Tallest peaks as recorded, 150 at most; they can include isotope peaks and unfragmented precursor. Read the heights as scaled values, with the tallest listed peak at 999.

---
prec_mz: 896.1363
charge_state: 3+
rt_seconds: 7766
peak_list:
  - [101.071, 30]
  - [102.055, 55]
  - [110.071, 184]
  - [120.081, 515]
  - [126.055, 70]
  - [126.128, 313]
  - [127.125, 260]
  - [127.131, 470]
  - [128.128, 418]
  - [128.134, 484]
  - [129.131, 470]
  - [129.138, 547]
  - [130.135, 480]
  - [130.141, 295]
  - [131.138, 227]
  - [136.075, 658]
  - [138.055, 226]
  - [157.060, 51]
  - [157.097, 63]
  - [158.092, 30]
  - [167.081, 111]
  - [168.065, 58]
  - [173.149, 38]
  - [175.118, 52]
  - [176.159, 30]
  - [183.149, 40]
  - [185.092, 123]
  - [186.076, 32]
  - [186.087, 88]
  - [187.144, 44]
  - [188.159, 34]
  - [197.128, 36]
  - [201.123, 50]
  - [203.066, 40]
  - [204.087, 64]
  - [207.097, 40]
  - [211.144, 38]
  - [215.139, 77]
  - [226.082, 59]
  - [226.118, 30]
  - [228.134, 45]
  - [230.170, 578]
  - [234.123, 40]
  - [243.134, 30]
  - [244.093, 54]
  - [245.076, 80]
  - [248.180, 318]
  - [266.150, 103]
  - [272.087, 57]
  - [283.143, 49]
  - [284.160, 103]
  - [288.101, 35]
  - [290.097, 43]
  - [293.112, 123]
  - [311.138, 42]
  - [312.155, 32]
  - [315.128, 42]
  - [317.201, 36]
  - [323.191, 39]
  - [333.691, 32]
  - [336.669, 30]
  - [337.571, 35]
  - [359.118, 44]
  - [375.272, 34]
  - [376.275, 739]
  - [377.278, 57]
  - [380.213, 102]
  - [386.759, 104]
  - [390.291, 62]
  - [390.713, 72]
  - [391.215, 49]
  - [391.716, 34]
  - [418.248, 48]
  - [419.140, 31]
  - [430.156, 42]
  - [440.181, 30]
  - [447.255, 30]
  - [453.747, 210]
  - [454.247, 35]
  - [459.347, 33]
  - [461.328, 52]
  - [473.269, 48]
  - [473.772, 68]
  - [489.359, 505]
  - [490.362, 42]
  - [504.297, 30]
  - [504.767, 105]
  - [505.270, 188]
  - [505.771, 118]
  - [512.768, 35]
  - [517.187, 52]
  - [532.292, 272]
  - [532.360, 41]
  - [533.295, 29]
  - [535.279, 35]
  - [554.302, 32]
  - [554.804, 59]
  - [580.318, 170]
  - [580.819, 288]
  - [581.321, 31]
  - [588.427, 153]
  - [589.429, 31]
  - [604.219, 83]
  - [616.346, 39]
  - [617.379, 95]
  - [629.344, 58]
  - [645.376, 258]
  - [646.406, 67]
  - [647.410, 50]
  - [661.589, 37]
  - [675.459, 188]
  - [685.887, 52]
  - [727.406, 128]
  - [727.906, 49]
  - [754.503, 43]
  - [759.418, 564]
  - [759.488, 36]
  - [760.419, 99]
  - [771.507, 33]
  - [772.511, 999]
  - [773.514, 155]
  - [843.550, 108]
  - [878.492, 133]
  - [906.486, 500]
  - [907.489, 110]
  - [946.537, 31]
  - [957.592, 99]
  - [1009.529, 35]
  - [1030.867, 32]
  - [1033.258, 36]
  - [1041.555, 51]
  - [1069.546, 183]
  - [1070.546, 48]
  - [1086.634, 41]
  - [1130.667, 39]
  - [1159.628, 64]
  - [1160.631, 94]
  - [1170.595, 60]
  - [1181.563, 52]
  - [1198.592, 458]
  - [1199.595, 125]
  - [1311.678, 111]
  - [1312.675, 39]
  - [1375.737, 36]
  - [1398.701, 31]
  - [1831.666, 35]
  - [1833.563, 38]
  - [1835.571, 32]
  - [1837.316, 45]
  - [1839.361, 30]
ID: [TMT6plex]-STNINFYEISSDENAPSVIK[TMT6plex]
Confidence in the match: secure, 99%
Competing matches: -
Modifications: a TMT 6/10/11-plex tag on the N-terminus and a TMT 6/10/11-plex tag on K20; Molecular formula: C113[13C]8H190N26[15N]2O40; Share of listed intensity explained: 74%; Backbone bonds with an ion: 18 of 19; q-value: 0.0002; Order not shown by the fragments: S11-D12
Ions assigned:
772.511 → y5
376.275 → y1
136.075 → immonium Y
230.170 → tag ion
759.418 → b5
129.138 → reporter ion
120.081 → immonium F
489.359 → y2
906.486 → b6
128.134 → reporter ion
130.135 → reporter ion
127.131 → reporter ion
129.131 → reporter ion
1198.592 → b8
128.128 → reporter ion
126.128 → reporter ion
130.141 → reporter ion
532.292 → b3
127.125 → reporter ion
645.376 → b4
131.138 → reporter ion
675.459 → y4
1069.546 → b7
773.514 → y5 isotope
588.427 → y3
878.492 → a6
1199.595 → b8 isotope
185.092 → internal-PS
293.112 → internal-YE
1311.678 → b9
167.081 → internal-PS-H2O
907.489 → b6 isotope
843.550 → y6
386.759 → y5^2+
284.160 → internal-PSV
266.150 → internal-PSV-H2O
760.419 → b5 isotope
957.592 → y7
617.379 → a4
186.087 → internal-NA
245.076 → internal-DE
215.139 → internal-EI-CO
157.097 → internal-PS-CO
1170.595 → a8
226.082 → internal-EN-H2O
377.278 → y1 isotope
272.087 → internal-SSD-H2O
102.055 → immonium E
244.093 → internal-EN
1181.563 → b8-NH3
1041.555 → a7
201.123 → internal-IS
283.143 → internal-FY-CO
1070.546 → b7 isotope
418.248 → b2
228.134 → internal-NI
359.118 → internal-DEN
754.503 → y5-H2O
290.097 → internal-SSD
430.156 → internal-DENA
315.128 → internal-ENA
311.138 → internal-FY
490.362 → y2 isotope
1086.634 → y8
203.066 → internal-SD
1312.675 → b9 isotope
317.201 → b1
419.140 → internal-SSDE
589.429 → y3 isotope
1398.701 → b10
440.181 → internal-FYE
158.092 → internal-NA-CO
504.297 → a3
243.134 → internal-EI
533.295 → b3 isotope

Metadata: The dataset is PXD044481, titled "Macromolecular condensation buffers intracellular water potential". Taxonomy: Mus musculus. The sample: material: primary lung fibroblasts; tmt channels: control, hypoosmotic, hyperosmotic, low temperature, high temperature (duplicates) mixed in one run. enzyme=trypsin. Instrument = Q Exactive; fragmentation = HCD.